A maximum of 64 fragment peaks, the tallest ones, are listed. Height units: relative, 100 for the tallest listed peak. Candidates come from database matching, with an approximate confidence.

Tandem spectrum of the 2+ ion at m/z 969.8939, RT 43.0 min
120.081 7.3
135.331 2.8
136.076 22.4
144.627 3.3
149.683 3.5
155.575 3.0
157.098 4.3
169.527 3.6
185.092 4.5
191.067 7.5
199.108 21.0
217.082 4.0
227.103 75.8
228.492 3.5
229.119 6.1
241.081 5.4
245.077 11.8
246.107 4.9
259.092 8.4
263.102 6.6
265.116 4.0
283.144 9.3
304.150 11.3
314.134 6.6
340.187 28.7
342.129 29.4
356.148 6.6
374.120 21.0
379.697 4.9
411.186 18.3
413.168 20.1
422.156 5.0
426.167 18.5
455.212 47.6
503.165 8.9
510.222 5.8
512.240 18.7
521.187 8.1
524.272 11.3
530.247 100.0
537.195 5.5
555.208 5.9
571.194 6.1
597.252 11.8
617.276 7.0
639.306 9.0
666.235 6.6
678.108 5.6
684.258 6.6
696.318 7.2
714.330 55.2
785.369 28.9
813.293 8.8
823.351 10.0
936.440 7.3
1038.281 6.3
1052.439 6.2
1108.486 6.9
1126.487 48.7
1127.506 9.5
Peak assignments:
- y2, 191.067
- y3, 304.150
- y5, 530.247
- y6, 617.276
- y7, 714.330
- y8, 785.369
- y11, 1126.487
- b3, 426.167
- b4, 555.208
- b5, 684.258
- b6, 813.293
- y5-H2O, 512.240
- y7-H2O, 696.318
- y11-H2O, 1108.486
- b4-H2O, 537.195
- b5-H2O, 666.235
- a2, 283.144
- int PS-CO, 157.098
- int PS, 185.092
- int EP-CO, 199.108
- int DE-CO, 217.082
- int EP, 227.103
- int LD, 229.119
- int EE-H2O, 241.081
- int DE, 245.077
- int EE, 259.092
- int FD, 263.102
- int SPE, 314.134
- int PEL, 340.187
- int PED, 342.129
- int EEP, 356.148
- int DEE, 374.120
- int PSPE, 411.186
- int PEDA, 413.168
- int PELD, 455.212
- int DEEE, 503.165
- int PEDAP, 510.222
- int FDEE, 521.187
- int PSPEL, 524.272
- int PEDAPS, 597.252
- Imm-F, 120.081
- Imm-Y, 136.076
Sequences that fit:
* YFDEEEPEDAPSPELDG | 99%
Modified residues: none
Chemical formula: C84H115N17O36
Protein: Coiled-coil domain-containing protein 97 (CCDC97, Q96F63)
Position in protein: 326-342
Organism: Homo sapiens
Precursor neutral mass: 1937.773 Da

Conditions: In terms of species, the sample is from Homo sapiens. Fragmentation was done with HCD.